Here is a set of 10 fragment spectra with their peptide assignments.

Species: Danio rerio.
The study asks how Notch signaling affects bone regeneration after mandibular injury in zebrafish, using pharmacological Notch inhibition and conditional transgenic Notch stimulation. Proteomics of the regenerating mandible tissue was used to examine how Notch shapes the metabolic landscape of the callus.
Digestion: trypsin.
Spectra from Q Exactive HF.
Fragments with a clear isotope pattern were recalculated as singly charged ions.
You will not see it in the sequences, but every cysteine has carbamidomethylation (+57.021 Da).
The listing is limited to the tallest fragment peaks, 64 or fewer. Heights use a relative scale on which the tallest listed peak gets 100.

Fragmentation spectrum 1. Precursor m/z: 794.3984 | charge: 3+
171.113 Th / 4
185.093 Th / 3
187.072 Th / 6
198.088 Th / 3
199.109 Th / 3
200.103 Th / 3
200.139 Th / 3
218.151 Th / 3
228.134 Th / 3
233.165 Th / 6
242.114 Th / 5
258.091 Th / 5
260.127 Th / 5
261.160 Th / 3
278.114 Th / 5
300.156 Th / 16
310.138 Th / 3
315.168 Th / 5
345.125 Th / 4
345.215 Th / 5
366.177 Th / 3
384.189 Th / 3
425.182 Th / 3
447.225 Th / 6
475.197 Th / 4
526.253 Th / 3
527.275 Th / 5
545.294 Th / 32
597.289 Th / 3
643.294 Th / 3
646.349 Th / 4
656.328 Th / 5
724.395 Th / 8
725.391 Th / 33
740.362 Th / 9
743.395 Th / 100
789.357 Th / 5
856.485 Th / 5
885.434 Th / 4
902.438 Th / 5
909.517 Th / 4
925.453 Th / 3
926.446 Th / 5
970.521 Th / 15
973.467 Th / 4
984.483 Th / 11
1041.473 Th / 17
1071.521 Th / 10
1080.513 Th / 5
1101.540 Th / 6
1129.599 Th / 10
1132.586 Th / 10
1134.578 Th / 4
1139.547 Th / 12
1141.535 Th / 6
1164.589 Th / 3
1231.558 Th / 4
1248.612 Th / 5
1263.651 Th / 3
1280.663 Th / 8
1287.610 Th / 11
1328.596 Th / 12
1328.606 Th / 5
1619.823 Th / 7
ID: GSACVSVQIAQFYNIPTPTEAK (very strong)
Modified residues: only the fixed ones | Chemical formula: C105H165N27O34S | Share of listed intensity explained: 56% | Cleavages seen: 12 of 21 | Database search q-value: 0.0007 | Order not shown by the fragments: G1-V5, S6-Q8, P18-E20, A21-K22
Ion assignments: 218.151 y2, 545.294 y5, 646.349 y6, 743.395 y7, 856.485 y8, 970.521 y9, 1280.663 y11, 475.197 b5, 789.357 b8, 902.438 b9, 973.467 b10, 1101.540 b11, 1248.612 b12, 200.139 y2-H2O, 527.275 y5-H2O, 725.391 y7-H2O, 198.088 b3-H2O, 643.294 b7-H2O, 171.113 int PT-CO, 199.109 int PT, 200.103 int AQ, 228.134 int VQ, 278.114 int YN, 300.156 int TPT, 315.168 int SVQ, 425.182 int FYN, 526.253 int PTPTE, 597.289 int PTPTEA

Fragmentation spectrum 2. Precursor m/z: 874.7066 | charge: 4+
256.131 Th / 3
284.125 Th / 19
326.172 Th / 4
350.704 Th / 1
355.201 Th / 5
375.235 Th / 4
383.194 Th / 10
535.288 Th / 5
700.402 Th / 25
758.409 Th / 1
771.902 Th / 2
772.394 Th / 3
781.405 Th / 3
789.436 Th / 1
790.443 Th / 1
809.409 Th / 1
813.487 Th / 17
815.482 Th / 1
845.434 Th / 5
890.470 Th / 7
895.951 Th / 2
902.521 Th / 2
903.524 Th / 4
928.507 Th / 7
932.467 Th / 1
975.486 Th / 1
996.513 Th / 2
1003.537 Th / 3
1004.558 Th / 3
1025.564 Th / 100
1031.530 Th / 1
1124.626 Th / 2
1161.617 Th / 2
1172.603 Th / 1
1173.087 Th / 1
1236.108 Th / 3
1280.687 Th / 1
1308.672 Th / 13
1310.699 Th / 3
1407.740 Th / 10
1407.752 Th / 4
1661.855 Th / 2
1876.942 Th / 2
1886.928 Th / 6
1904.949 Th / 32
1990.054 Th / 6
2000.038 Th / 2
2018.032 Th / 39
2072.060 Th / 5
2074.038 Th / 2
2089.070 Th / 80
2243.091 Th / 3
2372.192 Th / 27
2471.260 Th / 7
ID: RGVWVYEIGTFPHFTNIAPGEVPDLPLDSLR (very strong)
Modified residues: none | Chemical formula: C163H243N41O45 | Share of listed intensity explained: 86% | Cleavages seen: 16 of 30 | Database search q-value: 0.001 | Protein: Nidogen 1a (nid1a, F1RAG3) | Order not shown by the fragments: R1-I8, G9-T10, P12-H13, G20-E21, P26-D28, S29-R31
Ion assignments: 375.235 y3, 700.402 y6, 350.704 y6^2+, 813.487 y7, 928.507 y8, 1025.564 y9, 1124.626 y10, 1310.699 y12, 1407.752 y13, 1003.537 b8, 1161.617 b10, 1308.672 b11, 771.902 b13^2+, 845.434 b14^2+, 895.951 b15^2+, 1904.949 b16, 2018.032 b17, 2089.070 b18, 2372.192 b21, 2471.260 b22, 1661.855 y30-NH3^2+, 1886.928 b16-H2O, 2000.038 b17-H2O, 2072.060 b18-NH3, 1280.687 a11, 1876.942 a16, 284.125 int PGE, 326.172 int EVP, 383.194 int PGEV

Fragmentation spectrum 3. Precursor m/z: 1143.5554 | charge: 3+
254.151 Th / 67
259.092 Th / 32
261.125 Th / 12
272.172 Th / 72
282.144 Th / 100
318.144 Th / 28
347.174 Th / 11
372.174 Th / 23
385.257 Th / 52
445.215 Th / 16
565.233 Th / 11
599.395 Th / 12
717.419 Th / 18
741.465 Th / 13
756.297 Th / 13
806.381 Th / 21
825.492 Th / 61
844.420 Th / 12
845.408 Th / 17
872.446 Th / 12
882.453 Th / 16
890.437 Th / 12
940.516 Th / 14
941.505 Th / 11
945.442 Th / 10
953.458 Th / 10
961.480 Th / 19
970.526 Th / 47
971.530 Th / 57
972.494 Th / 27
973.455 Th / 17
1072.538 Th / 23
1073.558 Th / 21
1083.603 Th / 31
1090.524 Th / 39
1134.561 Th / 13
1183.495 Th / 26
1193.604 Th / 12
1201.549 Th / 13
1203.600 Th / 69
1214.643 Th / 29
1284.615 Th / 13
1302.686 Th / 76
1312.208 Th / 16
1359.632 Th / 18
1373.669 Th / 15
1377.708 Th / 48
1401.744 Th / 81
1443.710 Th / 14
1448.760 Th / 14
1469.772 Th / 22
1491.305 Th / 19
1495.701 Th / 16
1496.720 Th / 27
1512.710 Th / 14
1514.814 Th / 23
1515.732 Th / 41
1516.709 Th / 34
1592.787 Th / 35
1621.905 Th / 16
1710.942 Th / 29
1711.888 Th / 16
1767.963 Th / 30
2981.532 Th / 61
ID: AFQMDYYYTPLMIGAAGSAYMINDAATILPR (strong)
Modified residues: none | Chemical formula: C156H234N36O45S3 | Share of listed intensity explained: 26% | Cleavages seen: 13 of 30 | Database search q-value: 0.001 | Order not shown by the fragments: A1-Q3, M4-Y6, Y7-T9, P10-A16, G17-S18, N23-D24, T27-I28, P30-R31
Ion assignments: 272.172 y2, 385.257 y3, 599.395 y5, 741.465 y7, 970.526 y9, 1083.603 y10, 1214.643 y11, 1377.708 y12, 1448.760 y13, 1592.787 y15, 347.174 b3, 756.297 b6, 1183.495 b9, 971.530 y9 iso1

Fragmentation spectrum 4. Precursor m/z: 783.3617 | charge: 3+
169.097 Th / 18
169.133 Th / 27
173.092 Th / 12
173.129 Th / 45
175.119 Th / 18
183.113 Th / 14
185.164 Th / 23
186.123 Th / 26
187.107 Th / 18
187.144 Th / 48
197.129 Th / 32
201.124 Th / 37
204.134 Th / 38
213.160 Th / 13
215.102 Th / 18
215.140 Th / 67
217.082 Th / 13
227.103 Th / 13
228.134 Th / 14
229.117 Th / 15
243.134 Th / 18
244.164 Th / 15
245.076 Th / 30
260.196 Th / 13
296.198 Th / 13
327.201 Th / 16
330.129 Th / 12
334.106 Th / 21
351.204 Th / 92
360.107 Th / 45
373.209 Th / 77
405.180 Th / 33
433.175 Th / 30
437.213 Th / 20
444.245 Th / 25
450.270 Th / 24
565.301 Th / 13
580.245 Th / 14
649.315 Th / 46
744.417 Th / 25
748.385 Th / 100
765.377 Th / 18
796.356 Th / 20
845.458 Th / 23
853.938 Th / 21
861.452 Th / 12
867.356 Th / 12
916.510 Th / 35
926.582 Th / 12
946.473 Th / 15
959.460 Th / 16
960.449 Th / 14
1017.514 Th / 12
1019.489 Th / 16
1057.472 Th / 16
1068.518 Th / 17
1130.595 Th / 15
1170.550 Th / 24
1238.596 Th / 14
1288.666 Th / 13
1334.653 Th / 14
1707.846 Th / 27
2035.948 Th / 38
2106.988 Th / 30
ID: DEDAPPNGAPFDFNIVSEGTAGK (strong)
Modified residues: none | Chemical formula: C102H150N26O38 | Share of listed intensity explained: 24% | Cleavages seen: 8 of 22 | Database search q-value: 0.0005 | Protein: Desmoglein-2.1 (dsg2.1, H2EQR6) | Order not shown by the fragments: D1-E2, P5-A9, P10-N14, S17-A21, G22-K23
Ion assignments: 204.134 y2, 649.315 y7, 748.385 y8, 861.452 y9, 959.460 y19^2+, 245.076 b2, 360.107 b3, 867.356 b9, 186.123 y2-H2O, 187.107 y2-NH3, 217.082 a2, 327.201 int NIV, 437.213 int PPNGA

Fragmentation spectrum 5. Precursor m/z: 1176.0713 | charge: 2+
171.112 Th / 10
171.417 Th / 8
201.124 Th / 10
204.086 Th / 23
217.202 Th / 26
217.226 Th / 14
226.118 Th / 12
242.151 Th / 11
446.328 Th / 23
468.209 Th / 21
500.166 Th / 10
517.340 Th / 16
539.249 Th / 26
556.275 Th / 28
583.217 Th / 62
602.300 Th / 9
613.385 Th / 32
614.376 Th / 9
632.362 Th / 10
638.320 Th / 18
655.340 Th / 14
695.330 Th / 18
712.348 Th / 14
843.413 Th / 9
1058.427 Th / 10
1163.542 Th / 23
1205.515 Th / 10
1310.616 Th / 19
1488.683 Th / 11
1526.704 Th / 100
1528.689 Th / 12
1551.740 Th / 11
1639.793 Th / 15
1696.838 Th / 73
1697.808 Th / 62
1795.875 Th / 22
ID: VAAENAVGISEFCELEDSVLAK (strong)
Modified residues: only the fixed ones | Chemical formula: C101H163N25O37S | Share of listed intensity explained: 56% | Cleavages seen: 10 of 21 | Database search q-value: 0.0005 | Protein: Titin isoform X1 (ttn.1, A0AC58GHJ4) | Order not shown by the fragments: V1-A2, E4-A6, S10-E11, C13-E16, S18-K22
Ion assignments: 517.340 y5, 632.362 y6, 1163.542 y10, 1310.616 y11, 1526.704 y13, 1639.793 y14, 1696.838 y15, 1795.875 y16, 171.112 b2, 242.151 b3, 556.275 b6, 655.340 b7, 712.348 b8, 201.124 y2-NH3, 468.209 b5-NH3, 539.249 b6-NH3, 638.320 b7-NH3, 695.330 b8-NH3

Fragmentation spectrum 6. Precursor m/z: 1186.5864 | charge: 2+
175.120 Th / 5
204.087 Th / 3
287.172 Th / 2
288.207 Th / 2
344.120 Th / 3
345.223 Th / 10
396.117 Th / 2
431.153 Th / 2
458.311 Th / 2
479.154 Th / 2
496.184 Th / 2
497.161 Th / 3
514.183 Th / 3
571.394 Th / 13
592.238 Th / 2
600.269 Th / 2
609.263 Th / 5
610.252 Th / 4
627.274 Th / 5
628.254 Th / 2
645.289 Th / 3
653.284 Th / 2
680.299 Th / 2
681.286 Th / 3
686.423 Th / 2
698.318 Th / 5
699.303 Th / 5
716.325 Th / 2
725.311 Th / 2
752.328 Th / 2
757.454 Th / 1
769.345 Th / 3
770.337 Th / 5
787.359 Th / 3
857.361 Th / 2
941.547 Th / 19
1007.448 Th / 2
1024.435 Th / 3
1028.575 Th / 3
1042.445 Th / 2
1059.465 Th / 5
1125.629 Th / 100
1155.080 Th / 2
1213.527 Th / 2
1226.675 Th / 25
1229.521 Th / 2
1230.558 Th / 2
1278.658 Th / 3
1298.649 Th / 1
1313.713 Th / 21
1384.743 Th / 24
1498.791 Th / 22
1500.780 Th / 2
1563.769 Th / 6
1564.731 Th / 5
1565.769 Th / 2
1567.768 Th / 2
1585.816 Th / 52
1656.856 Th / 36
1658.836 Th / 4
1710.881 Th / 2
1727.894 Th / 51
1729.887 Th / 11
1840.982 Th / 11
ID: GGDNSTIAASNASTPSPSADLLGLR (very strong)
Modified residues: none | Chemical formula: C97H162N30O39 | Share of listed intensity explained: 84% | Cleavages seen: 20 of 24 | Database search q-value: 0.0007 | Protein: AP-2 complex subunit alpha (ap2a1, A0AB32TP30) | Order not shown by the fragments: G1-N4, P17-S18
Ion assignments: 175.120 y1, 288.207 y2, 345.223 y3, 458.311 y4, 571.394 y5, 686.423 y6, 757.454 y7, 941.547 y9, 1028.575 y10, 1125.629 y11, 1226.675 y12, 1313.713 y13, 1384.743 y14, 1498.791 y15, 1585.816 y16, 1656.856 y17, 1727.894 y18, 1840.982 y19, 344.120 b4, 431.153 b5, 645.289 b7, 716.325 b8, 787.359 b9, 1059.465 b12, 1710.881 y18-NH3, 514.183 b6-H2O, 627.274 b7-H2O, 628.254 b7-NH3, 698.318 b8-H2O, 699.303 b8-NH3, 769.345 b9-H2O, 770.337 b9-NH3, 857.361 b10-NH3, 1042.445 b12-NH3

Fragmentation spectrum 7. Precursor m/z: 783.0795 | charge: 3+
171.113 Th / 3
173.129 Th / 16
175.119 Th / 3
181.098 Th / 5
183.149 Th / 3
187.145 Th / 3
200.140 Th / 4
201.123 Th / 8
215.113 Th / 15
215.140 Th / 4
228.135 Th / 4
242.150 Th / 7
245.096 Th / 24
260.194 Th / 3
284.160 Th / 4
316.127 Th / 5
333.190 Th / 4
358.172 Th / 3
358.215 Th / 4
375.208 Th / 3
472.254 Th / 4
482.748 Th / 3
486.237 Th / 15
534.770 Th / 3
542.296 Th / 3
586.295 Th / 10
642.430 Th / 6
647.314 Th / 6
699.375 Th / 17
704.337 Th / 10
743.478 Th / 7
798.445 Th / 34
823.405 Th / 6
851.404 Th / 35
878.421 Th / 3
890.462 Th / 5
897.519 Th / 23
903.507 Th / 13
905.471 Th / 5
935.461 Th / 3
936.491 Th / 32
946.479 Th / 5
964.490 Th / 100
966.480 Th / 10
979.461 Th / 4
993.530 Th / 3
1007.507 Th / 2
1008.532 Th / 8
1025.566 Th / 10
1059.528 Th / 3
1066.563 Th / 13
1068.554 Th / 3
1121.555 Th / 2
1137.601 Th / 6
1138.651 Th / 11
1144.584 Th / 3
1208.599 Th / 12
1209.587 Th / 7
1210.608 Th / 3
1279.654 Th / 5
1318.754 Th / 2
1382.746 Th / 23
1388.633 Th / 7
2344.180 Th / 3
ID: YGISVGLTNYAAAYCTGLLLAR (strong)
Modified residues: only the fixed ones | Chemical formula: C106H167N27O31S | Share of listed intensity explained: 10% | Cleavages seen: 8 of 21 | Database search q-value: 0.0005 | Protein: Large ribosomal subunit protein uL18 (rpl5b, Q6IQB1) | Order not shown by the fragments: Y1-I3, S4-N9, Y10-A12, G17-A21
Ion assignments: 175.119 y1, 642.430 y6, 743.478 y7, 903.507 y8, 1066.563 y9, 1137.601 y10, 1007.507 y19^2+, 905.471 b9, 1210.608 b12, 1121.555 b11-H2O
Likely interfering peptide: RVDFEGFLPM[Oxidation]LQVVINNPNK, charge 3, m/z 782.75; its peaks: 472.254 y4, 586.295 y5, 647.314 b5, 699.375 y6, 704.337 b6, 798.445 y7, 851.404 b7, 897.519 y8, 964.490 b8, 1025.566 y9, 1138.651 y10, 1382.746 y12

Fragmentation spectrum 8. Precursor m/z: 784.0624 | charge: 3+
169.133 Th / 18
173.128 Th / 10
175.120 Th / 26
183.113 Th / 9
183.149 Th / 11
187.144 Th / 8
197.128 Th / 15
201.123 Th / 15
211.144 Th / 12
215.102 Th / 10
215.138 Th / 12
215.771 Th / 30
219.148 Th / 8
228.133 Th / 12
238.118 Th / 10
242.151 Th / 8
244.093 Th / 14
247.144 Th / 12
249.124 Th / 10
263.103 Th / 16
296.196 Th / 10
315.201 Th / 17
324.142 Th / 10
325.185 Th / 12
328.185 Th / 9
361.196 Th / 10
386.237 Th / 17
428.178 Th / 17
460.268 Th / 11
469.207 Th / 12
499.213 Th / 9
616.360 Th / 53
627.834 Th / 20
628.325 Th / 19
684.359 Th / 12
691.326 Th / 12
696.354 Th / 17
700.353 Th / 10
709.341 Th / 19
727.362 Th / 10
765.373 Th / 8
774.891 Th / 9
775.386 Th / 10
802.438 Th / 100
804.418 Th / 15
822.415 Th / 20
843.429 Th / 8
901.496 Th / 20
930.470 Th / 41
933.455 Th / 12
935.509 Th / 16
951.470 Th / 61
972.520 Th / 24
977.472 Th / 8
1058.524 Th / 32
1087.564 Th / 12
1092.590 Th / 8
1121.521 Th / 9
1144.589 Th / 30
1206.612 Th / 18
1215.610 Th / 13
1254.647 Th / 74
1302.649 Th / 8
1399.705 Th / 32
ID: WHGGVATIEPSAGDAVWGVVWR (very strong)
Modified residues: none | Chemical formula: C109H156N30O29 | Share of listed intensity explained: 52% | Cleavages seen: 14 of 21 | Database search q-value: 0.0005 | Protein: Gamma-glutamyl cyclotransferase (ggctb, Q7ZVA5) | Order not shown by the fragments: W1-H2, G3-T7, D14-A15, G18-V19
Ion assignments: 175.120 y1, 361.196 y2, 460.268 y3, 616.360 y5, 802.438 y6, 901.496 y7, 1087.564 y9, 1144.589 y10, 1215.610 y11, 1302.649 y12, 1399.705 y13, 700.353 y13^2+, 324.142 b2, 709.341 b7, 822.415 b8, 951.470 b9, 1206.612 b12, 774.891 b16^2+, 691.326 b7-H2O, 804.418 b8-H2O, 933.455 b9-H2O, 187.144 int TI-CO, 197.128 int TI-H2O, 215.138 int TI, 228.133 int GVA, 244.093 int AGD, 428.178 int PSAGD, 499.213 int PSAGDA, 775.386 b16^2+ iso1

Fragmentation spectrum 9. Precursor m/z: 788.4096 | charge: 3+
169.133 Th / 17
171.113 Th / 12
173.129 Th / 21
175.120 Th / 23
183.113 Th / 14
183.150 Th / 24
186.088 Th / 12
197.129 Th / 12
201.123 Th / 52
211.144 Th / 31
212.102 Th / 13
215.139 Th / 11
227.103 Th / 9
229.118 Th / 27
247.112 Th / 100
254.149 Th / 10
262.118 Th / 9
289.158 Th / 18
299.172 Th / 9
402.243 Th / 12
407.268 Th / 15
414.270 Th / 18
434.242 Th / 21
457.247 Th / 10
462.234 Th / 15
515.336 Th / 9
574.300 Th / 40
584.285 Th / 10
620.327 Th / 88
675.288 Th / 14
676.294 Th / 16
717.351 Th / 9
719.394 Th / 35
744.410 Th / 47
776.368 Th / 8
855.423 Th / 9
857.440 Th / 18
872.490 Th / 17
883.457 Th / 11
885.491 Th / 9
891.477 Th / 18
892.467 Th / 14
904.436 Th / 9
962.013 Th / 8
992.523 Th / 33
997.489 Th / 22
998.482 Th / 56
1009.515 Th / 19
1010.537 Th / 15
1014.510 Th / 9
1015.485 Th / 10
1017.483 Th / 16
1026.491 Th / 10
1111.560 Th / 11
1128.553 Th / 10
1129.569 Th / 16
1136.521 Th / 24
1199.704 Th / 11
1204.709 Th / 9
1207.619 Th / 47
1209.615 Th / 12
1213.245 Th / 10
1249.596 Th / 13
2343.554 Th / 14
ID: LSATGEGLQWLSQTFGLCGPLK (strong)
Modified residues: only the fixed ones | Chemical formula: C106H167N27O32S | Share of listed intensity explained: 26% | Cleavages seen: 8 of 21 | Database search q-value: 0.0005 | Protein: Lysosomal Pro-X carboxypeptidase (prcp, A0A8M3ASI7) | Order not shown by the fragments: L1-S2, A3-Q9, W10-L11, S12-Q13, G16-L17, G19-K22
Ion assignments: 414.270 y4, 574.300 y5, 744.410 y7, 891.477 y8, 992.523 y9, 1207.619 y11, 201.123 b2, 857.440 b9, 183.113 b2-H2O, 254.149 b3-H2O, 1026.491 b10-NH3, 173.129 a2, 299.172 int GLQ

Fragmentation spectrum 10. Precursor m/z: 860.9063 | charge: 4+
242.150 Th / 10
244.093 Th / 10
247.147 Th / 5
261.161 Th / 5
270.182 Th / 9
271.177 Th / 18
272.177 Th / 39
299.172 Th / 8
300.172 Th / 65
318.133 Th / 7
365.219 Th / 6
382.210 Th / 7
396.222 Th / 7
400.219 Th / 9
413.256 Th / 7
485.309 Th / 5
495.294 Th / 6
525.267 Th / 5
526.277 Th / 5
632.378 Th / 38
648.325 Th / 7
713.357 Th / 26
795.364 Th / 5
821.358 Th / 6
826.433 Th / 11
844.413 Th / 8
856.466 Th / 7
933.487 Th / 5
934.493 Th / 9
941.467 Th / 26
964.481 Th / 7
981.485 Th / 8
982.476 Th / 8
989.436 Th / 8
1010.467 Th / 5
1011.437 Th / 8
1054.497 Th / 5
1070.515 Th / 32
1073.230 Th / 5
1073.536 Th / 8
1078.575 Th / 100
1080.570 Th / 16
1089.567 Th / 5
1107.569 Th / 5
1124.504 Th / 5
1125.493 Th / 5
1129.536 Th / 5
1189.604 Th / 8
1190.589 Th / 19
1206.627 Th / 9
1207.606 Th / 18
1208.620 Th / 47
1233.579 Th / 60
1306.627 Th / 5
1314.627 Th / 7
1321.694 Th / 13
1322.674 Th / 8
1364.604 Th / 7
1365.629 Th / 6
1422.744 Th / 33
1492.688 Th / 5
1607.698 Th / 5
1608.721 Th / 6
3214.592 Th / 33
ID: LWLFGYDEDRQPLTVDQMYEDISQDHVK (strong)
Modified residues: none | Chemical formula: C154H226N38O50S | Share of listed intensity explained: 32% | Cleavages seen: 10 of 27 | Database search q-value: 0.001 | Protein: Ubiquitin-like-conjugating enzyme ATG3 (atg3, Q6PFS7) | Order not shown by the fragments: L1-W2, F4-V15, S23-K28
Ion assignments: 713.357 y6, 826.433 y7, 941.467 y8, 1070.515 y9, 1233.579 y10, 1364.604 y11, 1492.688 y12, 1607.698 y13, 300.172 b2, 413.256 b3, 795.364 y13-H2O^2+, 272.177 a2